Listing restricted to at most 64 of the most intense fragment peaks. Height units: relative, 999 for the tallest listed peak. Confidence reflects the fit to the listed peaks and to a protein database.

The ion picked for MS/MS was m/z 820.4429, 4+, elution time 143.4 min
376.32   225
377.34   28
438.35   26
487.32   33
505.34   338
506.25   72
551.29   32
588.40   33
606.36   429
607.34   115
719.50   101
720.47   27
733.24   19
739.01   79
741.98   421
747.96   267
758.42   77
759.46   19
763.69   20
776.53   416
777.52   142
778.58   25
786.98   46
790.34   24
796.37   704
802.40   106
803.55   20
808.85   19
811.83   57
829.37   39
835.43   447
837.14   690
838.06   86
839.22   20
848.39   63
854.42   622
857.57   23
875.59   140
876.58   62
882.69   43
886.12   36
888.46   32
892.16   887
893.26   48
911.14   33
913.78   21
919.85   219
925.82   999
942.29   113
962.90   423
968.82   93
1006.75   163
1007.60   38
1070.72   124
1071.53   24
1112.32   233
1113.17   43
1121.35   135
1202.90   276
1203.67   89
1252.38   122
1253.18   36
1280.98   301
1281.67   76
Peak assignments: y1 +K[TMT6plex] at 376.32, y2 +E at 505.34, y3 +T at 606.36, y4 +I at 719.50, y5 +G at 776.53, y6 +V at 875.59, y6++ at 438.35, b10++ at 739.01, b12++ +PV at 837.14, b14++ +PL at 942.29, b15++ +E at 1006.75, b16++ +Q at 1070.72, b17++ +T at 1121.35, b19++ +YV at 1252.38, b20++ +G at 1280.98, y2-H2O at 487.32, y3-H2O at 588.40, y5-H2O at 758.42, b17-H2O++ at 1112.32, b18++ or y19-H2O++ at 1202.90, y1 isotope at 377.34, y2 isotope at 506.25, y3 isotope at 607.34, y4 isotope at 720.47, y5 isotope at 777.52
Proposed peptides:
1. [TMT6plex]-GLFYFDNSFRPVPLEQTYVGITEK[TMT6plex], probability 0.99
Modifications: a TMT 6/10/11-plex tag on the N-terminus and a TMT 6/10/11-plex tag on K24
Monoisotopic mass: 3277.7429 Da
Explained intensity: 41%
Bond coverage: 12 of 23
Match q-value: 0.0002
From protein: U5 small nuclear ribonucleoprotein 200 kDa helicase (SNRNP200, O75643)
Protein positions: 672-695

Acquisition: The sample was obtained from Homo sapiens. Sample details: fraction: 5. For digestion, trypsin was used. Tandem mass spectra were obtained on Orbitrap Fusion Lumos by means of CID fragmentation. Fragments were measured at unit resolution, so match them within 0.5 m/z.